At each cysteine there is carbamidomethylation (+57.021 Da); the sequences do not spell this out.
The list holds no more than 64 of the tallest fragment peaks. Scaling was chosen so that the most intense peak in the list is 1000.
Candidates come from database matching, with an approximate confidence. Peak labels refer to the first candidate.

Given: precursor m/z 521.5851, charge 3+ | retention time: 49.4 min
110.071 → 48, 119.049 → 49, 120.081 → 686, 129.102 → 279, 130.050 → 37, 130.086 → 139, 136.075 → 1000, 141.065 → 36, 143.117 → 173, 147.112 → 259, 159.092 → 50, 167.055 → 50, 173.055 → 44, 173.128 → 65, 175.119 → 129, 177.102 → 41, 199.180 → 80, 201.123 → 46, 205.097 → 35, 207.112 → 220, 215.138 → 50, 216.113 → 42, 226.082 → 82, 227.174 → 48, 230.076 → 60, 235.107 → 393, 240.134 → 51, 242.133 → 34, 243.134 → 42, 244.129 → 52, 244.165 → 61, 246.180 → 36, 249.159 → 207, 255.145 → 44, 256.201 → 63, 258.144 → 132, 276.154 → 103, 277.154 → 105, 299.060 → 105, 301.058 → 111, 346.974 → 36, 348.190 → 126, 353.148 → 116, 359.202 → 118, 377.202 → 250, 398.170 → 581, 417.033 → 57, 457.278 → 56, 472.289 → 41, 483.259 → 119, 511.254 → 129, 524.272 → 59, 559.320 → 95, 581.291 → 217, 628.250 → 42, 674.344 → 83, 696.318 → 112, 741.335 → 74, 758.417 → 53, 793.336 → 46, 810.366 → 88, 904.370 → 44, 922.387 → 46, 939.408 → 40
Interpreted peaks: y1 = 147.112, y2 = 276.154, y3 = 377.202, y4 = 524.272, y5 = 581.291, y6 = 696.318, y7 = 810.366, y8 = 939.408, b2 = 235.107, b3 = 398.170, b4 = 511.254, y1-H2O = 129.102, y1-NH3 = 130.086, y2-H2O = 258.144, y7-NH3 = 793.336, a2 = 207.112, a4 = 483.259, internal DG = 173.055, internal GF-CO = 177.102, internal II-CO = 199.180, internal GF = 205.097, internal IE-CO = 215.138, internal II = 227.174, internal ND = 230.076, internal IE = 243.134, internal YI-CO = 249.159, internal YI = 277.154, internal AYI = 348.190, immonium F = 120.081, immonium Y = 136.075
Candidate: YAYIIENDGFTEK
Confidence: very strong
Theoretical neutral mass: 1561.7300 Da; Share of listed intensity explained: 72%; Bond coverage: 11 of 12; Protein: Iron starvation induced protein (ISIP2A, B7FYL2); Measured neutral mass: 1561.733 Da; Residues the ladder does not order: Y1-A2

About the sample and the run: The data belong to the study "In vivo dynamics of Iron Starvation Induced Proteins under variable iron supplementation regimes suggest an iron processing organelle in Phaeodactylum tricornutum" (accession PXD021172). Taxon: Phaeodactylum tricornutum. Sample details: material: cells. The proteins were cleaved with trypsin. The measurements were made on Q Exactive Plus.